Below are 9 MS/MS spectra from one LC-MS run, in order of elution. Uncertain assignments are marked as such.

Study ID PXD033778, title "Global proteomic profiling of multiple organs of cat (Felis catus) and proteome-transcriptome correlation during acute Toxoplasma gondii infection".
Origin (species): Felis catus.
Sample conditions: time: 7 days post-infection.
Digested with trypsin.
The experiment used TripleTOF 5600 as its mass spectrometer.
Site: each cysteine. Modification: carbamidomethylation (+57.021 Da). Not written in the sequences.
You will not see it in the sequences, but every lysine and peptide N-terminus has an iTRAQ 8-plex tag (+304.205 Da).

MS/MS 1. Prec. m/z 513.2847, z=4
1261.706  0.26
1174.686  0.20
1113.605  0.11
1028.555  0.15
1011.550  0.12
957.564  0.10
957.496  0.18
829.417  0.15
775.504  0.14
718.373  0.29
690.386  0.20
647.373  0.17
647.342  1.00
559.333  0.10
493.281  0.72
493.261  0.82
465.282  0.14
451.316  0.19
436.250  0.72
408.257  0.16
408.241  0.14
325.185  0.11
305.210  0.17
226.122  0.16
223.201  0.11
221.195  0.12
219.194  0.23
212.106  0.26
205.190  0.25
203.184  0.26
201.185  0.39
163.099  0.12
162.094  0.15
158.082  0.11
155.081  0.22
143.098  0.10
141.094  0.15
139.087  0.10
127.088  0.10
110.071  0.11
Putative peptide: MGPGAASGGERPNLK (confidence 99%)
Peaks accounted for: b4 = 647.342, b1 = 436.250, b2 = 493.281, b5 = 718.373, y9 = 1261.706, int. GP = 155.081, y8 = 1174.686, a5 = 690.386, y1 = 451.316, whole tag = 305.210, a1 = 408.257, a2 = 465.282, y4 = 775.504, int. PNL = 325.185, y7^2+ = 559.333

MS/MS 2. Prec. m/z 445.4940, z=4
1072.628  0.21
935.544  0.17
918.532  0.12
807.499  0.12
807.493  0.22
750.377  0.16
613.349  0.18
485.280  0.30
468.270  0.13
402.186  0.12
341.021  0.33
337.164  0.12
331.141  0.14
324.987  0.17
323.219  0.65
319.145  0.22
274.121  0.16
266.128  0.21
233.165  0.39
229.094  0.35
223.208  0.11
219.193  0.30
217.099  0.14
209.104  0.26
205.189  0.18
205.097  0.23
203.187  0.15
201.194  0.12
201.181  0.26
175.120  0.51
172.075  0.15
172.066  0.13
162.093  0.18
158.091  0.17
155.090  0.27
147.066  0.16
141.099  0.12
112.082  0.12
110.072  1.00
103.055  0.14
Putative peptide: unidentified

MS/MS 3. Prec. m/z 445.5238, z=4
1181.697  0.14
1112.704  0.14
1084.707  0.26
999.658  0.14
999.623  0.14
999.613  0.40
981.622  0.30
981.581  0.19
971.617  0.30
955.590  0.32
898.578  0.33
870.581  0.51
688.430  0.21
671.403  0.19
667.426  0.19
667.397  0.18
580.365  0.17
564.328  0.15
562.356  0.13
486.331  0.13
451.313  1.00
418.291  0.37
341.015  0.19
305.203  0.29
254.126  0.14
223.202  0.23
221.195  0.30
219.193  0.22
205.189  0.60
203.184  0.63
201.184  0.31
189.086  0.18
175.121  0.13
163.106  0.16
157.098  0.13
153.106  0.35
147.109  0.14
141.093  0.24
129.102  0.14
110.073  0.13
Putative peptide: LNRPLTLSEK (confidence 99%)
Peaks accounted for: y1 = 451.313, a5 = 870.581, b1 = 418.291, b5 = 898.578, b6-18 = 981.622, a7 = 1084.707, b3 = 688.430, b3-17 = 671.403, y3 = 667.397, y2 = 580.365, b7 = 1112.704, b6 = 999.623, y2-18 = 562.356

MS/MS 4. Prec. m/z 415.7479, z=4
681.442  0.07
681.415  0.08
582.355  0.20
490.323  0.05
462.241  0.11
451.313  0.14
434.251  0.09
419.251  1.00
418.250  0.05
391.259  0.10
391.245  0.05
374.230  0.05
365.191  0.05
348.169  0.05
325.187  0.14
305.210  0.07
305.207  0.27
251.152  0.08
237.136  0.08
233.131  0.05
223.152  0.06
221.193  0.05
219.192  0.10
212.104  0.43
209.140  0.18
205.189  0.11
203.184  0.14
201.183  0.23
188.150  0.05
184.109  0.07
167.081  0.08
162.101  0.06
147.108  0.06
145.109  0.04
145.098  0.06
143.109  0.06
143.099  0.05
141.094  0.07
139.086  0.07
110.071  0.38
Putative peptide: NVPNLHVMK (confidence 98%)
Peaks accounted for: b1 = 419.251, imm H = 110.071, y2 = 582.355, y1 = 451.313, int. PNL = 325.187, a1 = 391.259, y3 = 681.415, whole tag = 305.210, int. NLH = 365.191, a2 = 490.323

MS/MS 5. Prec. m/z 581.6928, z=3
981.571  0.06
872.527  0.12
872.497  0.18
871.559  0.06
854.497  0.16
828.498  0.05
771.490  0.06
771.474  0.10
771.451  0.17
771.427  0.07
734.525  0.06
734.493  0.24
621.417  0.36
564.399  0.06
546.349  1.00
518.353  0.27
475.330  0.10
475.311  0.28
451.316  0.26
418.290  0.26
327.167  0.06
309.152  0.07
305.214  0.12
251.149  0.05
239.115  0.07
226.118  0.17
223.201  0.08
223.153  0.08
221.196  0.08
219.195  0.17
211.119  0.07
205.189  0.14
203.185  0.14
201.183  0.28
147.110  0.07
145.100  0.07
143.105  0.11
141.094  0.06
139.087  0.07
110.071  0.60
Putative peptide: LGAPQTHLGLK (confidence 99%)
Peaks accounted for: b3 = 546.349, imm H = 110.071, y3 = 621.417, b2 = 475.311, a3 = 518.353, b1 = 418.290, y1 = 451.316, y4 = 734.493, int. PQ = 226.118, b6-18 = 854.497, b6 = 872.527, b5 = 771.474, int. HL-28 = 223.153, y5 = 871.559, y2 = 564.399, int. HL = 251.149

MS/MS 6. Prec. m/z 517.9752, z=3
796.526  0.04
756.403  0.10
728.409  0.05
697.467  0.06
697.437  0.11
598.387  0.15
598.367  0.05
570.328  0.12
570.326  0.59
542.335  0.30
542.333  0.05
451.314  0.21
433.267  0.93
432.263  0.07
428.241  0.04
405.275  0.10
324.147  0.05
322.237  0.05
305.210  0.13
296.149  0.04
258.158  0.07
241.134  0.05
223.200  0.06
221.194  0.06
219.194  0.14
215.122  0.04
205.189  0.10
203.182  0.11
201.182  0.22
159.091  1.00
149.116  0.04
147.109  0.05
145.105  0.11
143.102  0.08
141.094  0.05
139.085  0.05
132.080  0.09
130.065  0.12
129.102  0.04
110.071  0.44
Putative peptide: QHWVVFK (confidence 85%)
Peaks accounted for: imm W = 159.091, b1 = 433.267, imm H = 110.071, a2 = 542.335, y1 = 451.314, y2 = 598.387, whole tag = 305.210, b2 = 570.328, b3 = 756.403, a1 = 405.275, y3 = 697.467, int. HW = 324.147, a3 = 728.409, y4 = 796.526, int. HW-28 = 296.149, b4^2+ = 428.241

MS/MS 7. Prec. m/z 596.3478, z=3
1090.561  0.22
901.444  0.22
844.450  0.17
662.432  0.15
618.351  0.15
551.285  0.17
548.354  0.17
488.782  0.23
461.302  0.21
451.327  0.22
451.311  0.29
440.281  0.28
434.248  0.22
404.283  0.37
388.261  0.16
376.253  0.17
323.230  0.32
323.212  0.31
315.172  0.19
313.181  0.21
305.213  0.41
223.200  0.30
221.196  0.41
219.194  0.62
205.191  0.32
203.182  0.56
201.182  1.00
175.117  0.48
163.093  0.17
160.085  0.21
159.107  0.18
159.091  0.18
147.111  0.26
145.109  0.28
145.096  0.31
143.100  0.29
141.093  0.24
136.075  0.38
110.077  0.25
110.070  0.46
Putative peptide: RGVFPDNFVK (confidence 60%); alternatively VGTVPGQRGERLGR selected as M+1 (confidence 10%)
More than one peptide fits the precursor and some of the fragments.
Peaks accounted for for the leading candidate: whole tag = 305.213, y1 = 451.311, b6^2+ = 488.782

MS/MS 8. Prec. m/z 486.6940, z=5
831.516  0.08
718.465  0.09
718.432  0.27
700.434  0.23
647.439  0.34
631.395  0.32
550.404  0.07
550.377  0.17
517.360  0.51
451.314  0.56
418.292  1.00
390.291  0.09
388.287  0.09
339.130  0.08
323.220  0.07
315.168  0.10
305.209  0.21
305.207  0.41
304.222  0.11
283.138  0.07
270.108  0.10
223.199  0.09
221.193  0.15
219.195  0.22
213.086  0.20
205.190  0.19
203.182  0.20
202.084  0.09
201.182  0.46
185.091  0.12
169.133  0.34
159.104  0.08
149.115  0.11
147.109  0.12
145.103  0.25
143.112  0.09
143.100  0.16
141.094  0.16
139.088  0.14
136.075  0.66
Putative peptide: LVNSLYPDGSKPVK (confidence 99%)
Peaks accounted for: b1 = 418.292, imm Y = 136.075, y1 = 451.314, b2 = 517.360, y3 = 647.439, b4 = 718.432, whole tag = 305.209, int. PD = 213.086, y2 = 550.377, int. PD-28 = 185.091, b5 = 831.516

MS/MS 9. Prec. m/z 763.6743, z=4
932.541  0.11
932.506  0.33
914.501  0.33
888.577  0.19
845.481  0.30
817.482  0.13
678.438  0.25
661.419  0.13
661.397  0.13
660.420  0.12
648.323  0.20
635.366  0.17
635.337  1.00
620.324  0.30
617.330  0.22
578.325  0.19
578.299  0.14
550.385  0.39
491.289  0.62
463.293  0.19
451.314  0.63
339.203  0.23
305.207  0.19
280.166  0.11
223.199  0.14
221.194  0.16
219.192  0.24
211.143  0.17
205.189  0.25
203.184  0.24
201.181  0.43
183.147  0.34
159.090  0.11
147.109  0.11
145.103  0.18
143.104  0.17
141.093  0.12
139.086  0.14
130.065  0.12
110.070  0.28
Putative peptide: WSGPLSLQEVDERPQHPLQVK (confidence 90%)
Peaks accounted for: b3 = 635.337, y1 = 451.314, b1 = 491.289, y2 = 550.385, int. PL-28 = 183.147, b6-18 = 914.501, b6 = 932.506, b5 = 845.481, imm H = 110.070, y3 = 678.438, int. PLQ = 339.203, b3-18 = 617.330, a1 = 463.293, y5 = 888.577, b2 = 578.325, int. PL = 211.143, y3-17 = 661.419, a5 = 817.482, imm W = 159.090